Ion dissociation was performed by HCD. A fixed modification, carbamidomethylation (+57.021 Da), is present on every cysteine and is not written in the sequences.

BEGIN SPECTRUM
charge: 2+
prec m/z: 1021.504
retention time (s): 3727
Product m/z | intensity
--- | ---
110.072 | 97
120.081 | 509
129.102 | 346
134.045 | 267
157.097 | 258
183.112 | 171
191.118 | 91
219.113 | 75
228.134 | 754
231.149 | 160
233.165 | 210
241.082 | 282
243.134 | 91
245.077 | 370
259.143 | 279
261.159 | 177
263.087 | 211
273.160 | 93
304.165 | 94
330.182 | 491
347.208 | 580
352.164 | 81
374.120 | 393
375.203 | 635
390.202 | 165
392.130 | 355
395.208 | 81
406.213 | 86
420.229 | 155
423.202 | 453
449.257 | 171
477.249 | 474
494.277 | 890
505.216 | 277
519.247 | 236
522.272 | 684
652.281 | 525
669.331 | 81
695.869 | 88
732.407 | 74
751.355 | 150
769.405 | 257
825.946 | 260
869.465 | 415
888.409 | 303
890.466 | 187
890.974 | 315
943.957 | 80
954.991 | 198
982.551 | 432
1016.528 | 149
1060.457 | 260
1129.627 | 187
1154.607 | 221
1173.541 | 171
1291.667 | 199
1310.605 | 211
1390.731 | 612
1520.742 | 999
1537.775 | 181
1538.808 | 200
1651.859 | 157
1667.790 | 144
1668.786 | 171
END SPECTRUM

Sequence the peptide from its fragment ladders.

Charge 2+ and m/z 1021.504 put the neutral mass of the precursor at 2040.993 Da.

The y-ion series, read from the C-terminus, with a start of 19.018 (water plus a proton):
y1 134.045: +115.027 = D
y2 263.087: +129.042 = E
y3 392.130: +129.043 = E
y4 505.216: +113.086 = L/I
y5 652.281: +147.065 = F
y6 751.355: +99.074 = V
y7 888.409: +137.054 = H
y9 1060.457: +172.048 = a gap that could be D + G
y10 1173.541: +113.084 = L/I
y11 1310.605: +137.064 = H
y13 1520.742: +210.137 = a gap that could be L/I + P
Final y -> MH+: 521.26 = residues left unassigned

With a proton (1.007) as the starting point, the b ladder from the N-terminus reads:
b? 157.097: +156.090 = a gap that could be R, or G + V
b? 228.134: +71.037 = A
b? 375.203: +147.069 = F
b? 522.272: +147.069 = F
b? 732.407: +210.135 = a gap that could be L/I + P
b? 869.465: +137.058 = H
b? 982.551: +113.086 = L/I
b? 1154.607: +172.056 = a gap that could be D + G
b? 1291.667: +137.060 = H
b? 1390.731: +99.064 = V

Sequence with mass gaps: [156.090 Da]AFF[210.135 Da]HL[172.056 Da]HVFLEED. Mass does not tell L from I, so L stands for either.

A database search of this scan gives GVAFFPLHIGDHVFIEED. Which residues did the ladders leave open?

GV accounts for the 156.090 gap (calc. 156.090).
PL accounts for the 210.135 gap (calc. 210.137).
GD accounts for the 172.056 gap (calc. 172.048).
Calculated mass 2040.995 Da; observed 2040.993 Da.

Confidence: confident
Labelled peaks: 134.045 y1, 263.087 y2, 392.130 y3, 505.216 y4, 652.281 y5, 751.355 y6, 888.409 y7, 1060.457 y9, 1173.541 y10, 1310.605 y11, 1520.742 y13, 1667.790 y14, 157.097 b2, 228.134 b3, 375.203 b4, 522.272 b5, 732.407 b7, 869.465 b8, 982.551 b9, 1154.607 b11, 1291.667 b12, 1390.731 b13, 695.869 b13²⁺, 769.405 b14²⁺, 825.946 b15²⁺, 890.466 b16²⁺, 954.991 b17²⁺, 245.077 y2-H2O, 374.120 y3-H2O, 129.102 a2, 347.208 a4, 494.277 a5, 191.118 int AF-CO, 219.113 int AF, 233.165 int FI-CO, 243.134 int IE, 261.159 int FI, 352.164 int DHV, 390.202 int FIE, 423.202 int HIGD, 519.247 int FIEE, 110.072 imm(H), 120.081 imm(F), 890.974 b16²⁺ 13C, 1668.786 y14 13C